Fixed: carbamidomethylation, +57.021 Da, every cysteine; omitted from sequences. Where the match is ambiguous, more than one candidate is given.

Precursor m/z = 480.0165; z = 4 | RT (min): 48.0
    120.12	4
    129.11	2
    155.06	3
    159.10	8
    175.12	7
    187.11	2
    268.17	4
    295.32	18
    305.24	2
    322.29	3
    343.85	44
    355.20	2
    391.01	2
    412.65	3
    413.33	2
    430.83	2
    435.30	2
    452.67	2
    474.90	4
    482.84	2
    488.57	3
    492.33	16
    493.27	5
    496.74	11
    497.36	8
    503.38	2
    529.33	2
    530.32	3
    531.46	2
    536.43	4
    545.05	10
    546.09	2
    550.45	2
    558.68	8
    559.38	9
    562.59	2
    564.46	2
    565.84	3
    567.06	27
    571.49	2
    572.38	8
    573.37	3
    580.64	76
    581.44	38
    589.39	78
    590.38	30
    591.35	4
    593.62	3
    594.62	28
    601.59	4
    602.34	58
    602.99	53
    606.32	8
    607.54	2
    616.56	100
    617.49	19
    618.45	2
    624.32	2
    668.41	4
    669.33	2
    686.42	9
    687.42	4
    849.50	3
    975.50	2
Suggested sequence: TPRPTDRPAPAAPPGLFR
Estimated probability: 99%
Modifications: none
Precursor error: -0.6 ppm
Explained intensity: 55%
Protein: Translocation/assembly module TamB domain-containing protein (N4G62_08225, A0ABU5LPZ6)
Precursor neutral mass: 1916.037 Da
Annotation: 120.12 imm F, 175.12 y1, 295.32 y5^2, 305.24 y2-NH3, 322.29 y2, 343.85 y6^2, 355.20 b3, 492.33 y4, 493.27 y4 iso1, 496.74 b9^2, 545.05 b10^2, 580.64 b11^2, 589.39 y5, 590.38 y5 iso1, 606.32 y17^3, 616.56 b12^2, 686.42 y6, 687.42 y6 iso1

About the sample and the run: Organisms in this study: Rhizobium sp. Leaf68 and Sphingomonas sp. Leaf257. Enzymatic digestion was performed using trypsin. Fragmentation: HCD; instrument: Orbitrap Fusion. Fragment m/z values are accurate only to about 0.5.